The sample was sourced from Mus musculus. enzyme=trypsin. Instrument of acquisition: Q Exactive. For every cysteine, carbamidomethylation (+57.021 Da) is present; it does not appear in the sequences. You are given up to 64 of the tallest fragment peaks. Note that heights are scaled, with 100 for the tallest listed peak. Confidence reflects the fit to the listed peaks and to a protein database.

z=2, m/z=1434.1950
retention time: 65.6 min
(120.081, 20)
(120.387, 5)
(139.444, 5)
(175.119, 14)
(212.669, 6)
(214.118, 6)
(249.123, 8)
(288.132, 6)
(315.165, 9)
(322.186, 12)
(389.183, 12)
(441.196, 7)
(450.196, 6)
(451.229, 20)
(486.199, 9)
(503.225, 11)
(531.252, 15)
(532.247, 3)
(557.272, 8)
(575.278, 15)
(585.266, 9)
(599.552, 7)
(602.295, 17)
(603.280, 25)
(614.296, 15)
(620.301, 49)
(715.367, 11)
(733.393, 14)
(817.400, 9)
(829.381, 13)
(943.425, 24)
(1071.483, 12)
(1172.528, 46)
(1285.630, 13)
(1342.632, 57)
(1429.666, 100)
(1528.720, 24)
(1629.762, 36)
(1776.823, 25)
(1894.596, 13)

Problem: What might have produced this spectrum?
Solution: ASFTNVIETQFTVSGLTQNSQYEFR
Match probability: 99%

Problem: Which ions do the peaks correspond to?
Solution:
- 175.119: y1
- 322.186: y2
- 451.229: y3
- 614.296: y4
- 829.381: y6
- 943.425: y7
- 1071.483: y8
- 1172.528: y9
- 1342.632: y11
- 1429.666: y12
- 1528.720: y13
- 620.301: b6
- 733.393: b7
- 288.132: b3-H2O
- 389.183: b4-H2O
- 503.225: b5-H2O
- 602.295: b6-H2O
- 603.280: b6-NH3
- 715.367: b7-H2O
- 214.118: internal-NV
- 249.123: internal-FT
- 315.165: internal-TNV
- 450.196: internal-SFTN
- 120.081: immonium F